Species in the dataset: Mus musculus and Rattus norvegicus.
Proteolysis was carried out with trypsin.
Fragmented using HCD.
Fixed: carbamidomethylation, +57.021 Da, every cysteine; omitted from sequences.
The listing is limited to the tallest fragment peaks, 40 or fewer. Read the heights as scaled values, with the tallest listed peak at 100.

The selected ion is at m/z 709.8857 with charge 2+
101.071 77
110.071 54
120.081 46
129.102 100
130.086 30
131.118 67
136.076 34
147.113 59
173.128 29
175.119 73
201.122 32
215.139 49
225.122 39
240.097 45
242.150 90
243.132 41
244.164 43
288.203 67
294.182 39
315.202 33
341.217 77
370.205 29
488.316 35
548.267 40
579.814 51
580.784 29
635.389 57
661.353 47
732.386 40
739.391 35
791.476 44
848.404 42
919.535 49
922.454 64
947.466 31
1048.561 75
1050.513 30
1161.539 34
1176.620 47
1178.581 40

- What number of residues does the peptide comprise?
  Its length is 11 residues.

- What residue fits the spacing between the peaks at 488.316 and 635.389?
  The spacing comes out at 147.073. That corresponds to phenylalanine (F), residue mass 147.068.

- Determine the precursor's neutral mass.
  From (m/z − 1.00728) × 2 we get 1417.757 Da.

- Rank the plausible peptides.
  IEQEQK[Formyl]FTVIR
Match confidence: 90%

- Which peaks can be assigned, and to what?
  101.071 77 imm(Q)
110.071 54 ?
120.081 46 imm(F)
129.102 100 ?
130.086 30 ?
131.118 67 ?
136.076 34 ?
147.113 59 ?
173.128 29 ?
175.119 73 y1+
201.122 32 ?
215.139 49 a2+
225.122 39 b2-H2O+
240.097 45 ?
242.150 90 ?
243.132 41 b2+
244.164 43 ?
288.203 67 y2+
294.182 39 ?
315.202 33 ?
341.217 77 ?
370.205 29 ?
488.316 35 y4+
548.267 40 ?
579.814 51 y9-H2O++
580.784 29 ?
635.389 57 y5+
661.353 47 ?
732.386 40 ?
739.391 35 ?
791.476 44 y6+
848.404 42 ?
919.535 49 y7+
922.454 64 ?
947.466 31 ?
1048.561 75 y8+
1050.513 30 ?
1161.539 34 ?
1176.620 47 y9+
1178.581 40 ?

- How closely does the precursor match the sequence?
  m/z (calc) = 709.8855; error = +0.2 ppm.

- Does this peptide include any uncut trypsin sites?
  Zero.

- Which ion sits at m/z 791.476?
  m/z 791.476 is assigned as y6+, that is, the last 6 residues (KFTVIR), charge 1+.

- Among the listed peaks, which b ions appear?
  b2.